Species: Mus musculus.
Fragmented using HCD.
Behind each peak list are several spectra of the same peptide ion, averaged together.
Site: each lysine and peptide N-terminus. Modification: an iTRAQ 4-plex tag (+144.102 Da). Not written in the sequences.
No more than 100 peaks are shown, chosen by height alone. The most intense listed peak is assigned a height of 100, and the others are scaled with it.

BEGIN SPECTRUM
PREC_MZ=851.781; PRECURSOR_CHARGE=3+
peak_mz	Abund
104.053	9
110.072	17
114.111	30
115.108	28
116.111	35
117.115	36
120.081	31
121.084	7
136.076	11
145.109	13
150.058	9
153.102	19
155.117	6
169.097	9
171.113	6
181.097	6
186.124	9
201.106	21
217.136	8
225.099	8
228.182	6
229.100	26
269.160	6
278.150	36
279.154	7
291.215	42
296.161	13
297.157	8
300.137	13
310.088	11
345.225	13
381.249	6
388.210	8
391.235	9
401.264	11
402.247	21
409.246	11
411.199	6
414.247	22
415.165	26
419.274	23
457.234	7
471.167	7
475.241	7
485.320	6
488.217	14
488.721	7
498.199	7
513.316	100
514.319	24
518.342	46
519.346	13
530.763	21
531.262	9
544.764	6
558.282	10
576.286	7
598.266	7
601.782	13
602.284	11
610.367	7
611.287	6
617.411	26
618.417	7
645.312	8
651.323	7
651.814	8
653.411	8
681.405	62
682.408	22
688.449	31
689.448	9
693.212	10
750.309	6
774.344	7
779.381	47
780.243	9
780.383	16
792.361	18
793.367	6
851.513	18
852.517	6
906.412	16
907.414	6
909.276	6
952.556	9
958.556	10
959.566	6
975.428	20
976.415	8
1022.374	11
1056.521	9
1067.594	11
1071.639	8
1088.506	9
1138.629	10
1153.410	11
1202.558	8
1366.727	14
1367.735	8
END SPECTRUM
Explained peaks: 291.215 (y1 +K); 419.274 (y2 +Q); 518.342 (y3 +V); 617.411 (y4 +V); 688.449 (y5 +A); 952.556 (y7 +TY); 1067.594 (y8 +D); 1138.629 (y9 +A); 1366.727 (y11 +PM); 345.225 (b2 +SI); 611.287 (b4 +S(+79.97)V); 779.381 (b6 +PA); 401.264 (y2-18); 402.247 (y2-17); 414.247 (b3-98); 513.316 (b4-98); 610.367 (b5-98); 681.405 (b6-98); 1056.521 (b9-18); 169.097 (int. PA); 171.113 (int. AV); 201.106 (int. PM-28); 229.100 (int. PM); 278.150 (int. PPT-18); 296.161 (int. PPT); 300.137 (int. PMA); 409.246 (int. PPTL); 415.165 (int. PMAD); 104.053 (immonium M); 136.076 (immonium Y); 145.109 (cleaved tag); 114.111 (tag reporter); 115.108 (tag reporter); 116.111 (tag reporter); 117.115 (tag reporter); 279.154 (int. PPT-18+i); 514.319 (b4-98+i); 519.346 (y3+i); 618.417 (y4+i); 682.408 (b6-98+i); 689.448 (y5+i); 780.383 (b6+i); 1367.735 (y11+i)
Top hit: SIS(+79.97)VPAPPTLPMADTYAVVQK 99%
Modified residues: phosphorylation on S3
Share of listed intensity explained: 63%